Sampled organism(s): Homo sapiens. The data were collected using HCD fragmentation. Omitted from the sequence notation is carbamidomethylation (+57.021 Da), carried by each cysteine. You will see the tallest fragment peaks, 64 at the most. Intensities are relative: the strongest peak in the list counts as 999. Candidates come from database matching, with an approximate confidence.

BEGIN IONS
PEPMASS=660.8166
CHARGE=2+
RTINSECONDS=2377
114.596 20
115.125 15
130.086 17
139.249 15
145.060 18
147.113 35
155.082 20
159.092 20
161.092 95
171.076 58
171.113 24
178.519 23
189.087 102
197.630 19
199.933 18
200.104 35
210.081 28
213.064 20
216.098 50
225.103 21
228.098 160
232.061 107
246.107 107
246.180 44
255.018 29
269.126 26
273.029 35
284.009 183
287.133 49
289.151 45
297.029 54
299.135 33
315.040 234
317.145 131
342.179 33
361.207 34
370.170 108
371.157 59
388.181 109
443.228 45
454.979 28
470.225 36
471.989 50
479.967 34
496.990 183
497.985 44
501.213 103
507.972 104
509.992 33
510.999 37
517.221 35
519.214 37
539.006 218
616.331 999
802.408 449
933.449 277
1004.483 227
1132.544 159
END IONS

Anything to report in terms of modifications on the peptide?
Nope.

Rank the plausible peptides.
{"TSGAAMWPGTDVK": 0.99}

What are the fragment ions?
mz,ion
147.113,y1+
246.180,y2+
361.207,y3+
616.331,y6+
802.408,y7+
933.449,y8+
1004.483,y9+
1132.544,y11+
189.087,b2+
246.107,b3+
317.145,b4+
388.181,b5+
130.086,y1-NH3+
171.076,b2-H2O+
228.098,b3-H2O+
299.135,b4-H2O+
370.170,b5-H2O+
501.213,b6-H2O+
161.092,a2+
289.151,a4+
145.060,internal SG
155.082,internal PG
200.104,internal GAA
216.098,internal SGA
287.133,internal SGAA
371.157,internal PGTD
470.225,internal PGTDV
159.092,immonium W

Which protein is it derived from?
Ectonucleotide pyrophosphatase/phosphodiesterase family member 5 (ENPP5, Q9UJA9), residues 133 to 145.